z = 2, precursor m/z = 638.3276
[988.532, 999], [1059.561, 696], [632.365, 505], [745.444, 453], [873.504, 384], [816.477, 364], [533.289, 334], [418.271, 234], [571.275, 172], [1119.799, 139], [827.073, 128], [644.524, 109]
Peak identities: 533.289: y(5) | 873.504: y(8) | 988.532: y(9)
Sequence: ASEDLNIVAESK - fairly confident, 90%
Elemental formula: C53H90N14O22; Theoretical neutral mass: 1274.6354 Da; Intensity explained: 38%; Neutral mass: 1274.641 Da; Order taken from the database: A1-E3, L5-I7, V8-K12

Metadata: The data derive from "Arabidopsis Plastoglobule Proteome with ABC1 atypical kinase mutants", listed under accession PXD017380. The biological source of the sample is Arabidopsis thaliana. Experimental condition: strain: Col-0; time: 2.5 weeks growth; medium: soil, 16 hour photoperiod. The peptides result from digestion with trypsin. The instrument used was Q Exactive.